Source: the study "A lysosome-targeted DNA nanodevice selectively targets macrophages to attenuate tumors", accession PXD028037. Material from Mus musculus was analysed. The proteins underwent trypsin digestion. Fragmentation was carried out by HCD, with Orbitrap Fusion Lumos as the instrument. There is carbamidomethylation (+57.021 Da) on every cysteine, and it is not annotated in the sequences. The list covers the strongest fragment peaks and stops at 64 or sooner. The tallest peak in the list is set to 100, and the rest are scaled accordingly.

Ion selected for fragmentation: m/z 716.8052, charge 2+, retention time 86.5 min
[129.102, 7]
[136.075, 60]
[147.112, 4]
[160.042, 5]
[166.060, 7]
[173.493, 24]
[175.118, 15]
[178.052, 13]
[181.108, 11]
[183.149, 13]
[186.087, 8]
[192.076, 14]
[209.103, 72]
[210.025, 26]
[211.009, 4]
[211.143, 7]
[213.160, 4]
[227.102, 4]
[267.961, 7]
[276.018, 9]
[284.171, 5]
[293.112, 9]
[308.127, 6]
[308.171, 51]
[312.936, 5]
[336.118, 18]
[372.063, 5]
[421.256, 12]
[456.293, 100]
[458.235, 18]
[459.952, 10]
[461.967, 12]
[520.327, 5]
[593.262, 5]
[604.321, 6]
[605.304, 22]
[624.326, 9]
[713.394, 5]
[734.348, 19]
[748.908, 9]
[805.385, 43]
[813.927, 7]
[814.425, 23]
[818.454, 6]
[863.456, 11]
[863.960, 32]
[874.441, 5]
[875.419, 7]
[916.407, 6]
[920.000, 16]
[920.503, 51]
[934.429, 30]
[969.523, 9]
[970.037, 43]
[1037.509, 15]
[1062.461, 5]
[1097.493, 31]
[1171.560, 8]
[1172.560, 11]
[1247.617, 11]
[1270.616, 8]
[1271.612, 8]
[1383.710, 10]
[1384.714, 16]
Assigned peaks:
ion	m/z
imm. Y	136.075
y1+	175.118
a3+	308.127
b3+	336.118
y4+	458.235
y5+	605.304
y6+	734.348
y7+	805.385
y8-H2O+	916.407
y8+	934.429
y9+	1097.493
Assignment: DGYYEAEFGPER (99%)
Modified residues: none
Formula: C64H85N15O23
Calculated mass: 1431.5943 Da
Precursor mass error: +1.1 ppm
Backbone bonds with an ion: 7 of 11
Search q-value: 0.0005
Source protein: Proto-oncogene c-Rel (Rel, P15307)
Position in protein: 86-97
Stretches of unproven order: D1-Y3, G9-E11